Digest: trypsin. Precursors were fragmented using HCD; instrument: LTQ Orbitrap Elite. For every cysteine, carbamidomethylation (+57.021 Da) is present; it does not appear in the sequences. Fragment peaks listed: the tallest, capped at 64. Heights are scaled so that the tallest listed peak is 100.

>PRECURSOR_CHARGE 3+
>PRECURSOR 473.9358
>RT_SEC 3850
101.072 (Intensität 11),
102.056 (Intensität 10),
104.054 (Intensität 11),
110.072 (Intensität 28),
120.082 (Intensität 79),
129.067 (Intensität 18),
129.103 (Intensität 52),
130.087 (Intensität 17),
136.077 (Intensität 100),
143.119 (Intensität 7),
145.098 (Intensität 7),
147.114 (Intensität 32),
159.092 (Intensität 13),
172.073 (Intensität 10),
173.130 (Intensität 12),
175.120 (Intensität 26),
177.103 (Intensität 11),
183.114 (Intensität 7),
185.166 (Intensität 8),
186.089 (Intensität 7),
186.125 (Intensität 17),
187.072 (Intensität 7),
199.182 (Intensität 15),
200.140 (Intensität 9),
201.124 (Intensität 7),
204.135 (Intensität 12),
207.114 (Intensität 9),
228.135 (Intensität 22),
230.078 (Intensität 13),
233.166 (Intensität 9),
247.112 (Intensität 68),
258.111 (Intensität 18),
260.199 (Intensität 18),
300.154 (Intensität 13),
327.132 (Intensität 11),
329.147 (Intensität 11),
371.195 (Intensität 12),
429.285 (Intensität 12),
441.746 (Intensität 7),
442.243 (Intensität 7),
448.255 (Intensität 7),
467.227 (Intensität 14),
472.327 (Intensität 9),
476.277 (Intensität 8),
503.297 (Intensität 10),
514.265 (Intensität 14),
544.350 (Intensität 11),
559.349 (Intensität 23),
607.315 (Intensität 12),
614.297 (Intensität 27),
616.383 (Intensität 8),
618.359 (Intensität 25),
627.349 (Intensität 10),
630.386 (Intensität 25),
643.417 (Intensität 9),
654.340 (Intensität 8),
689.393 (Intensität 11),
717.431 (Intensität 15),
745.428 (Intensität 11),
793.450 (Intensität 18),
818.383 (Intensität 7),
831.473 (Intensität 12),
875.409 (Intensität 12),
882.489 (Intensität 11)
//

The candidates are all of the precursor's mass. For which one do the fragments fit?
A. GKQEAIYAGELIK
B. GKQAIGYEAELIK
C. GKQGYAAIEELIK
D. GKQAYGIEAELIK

Option A. Matched fragment ions of the b and y series: 8 for A, 3 for B, 3 for C and 3 for D.

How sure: 0.99
Ion assignments:
- immonium Q, 101.072
- immonium E, 102.056
- y(1)-18, 129.103
- y(1)-17, 130.087
- immonium Y, 136.077
- y(1), 147.114
- b(2), 186.125
- int AGE, 258.111
- y(2), 260.199
- int GEL, 300.154
- int QEA, 329.147
- int AGEL, 371.195
- b(5), 514.265
- y(5), 559.349
- b(6), 627.349
- y(6), 630.386
- y(7), 793.450
Apparently also in the isolation window: AGGFFYER/2 at m/z 473.73, with b(2) 129.067, y(1) 175.120, b(3) 186.089, y(3) 467.227, y(4) 614.297, y(6) 818.383, y(7) 875.409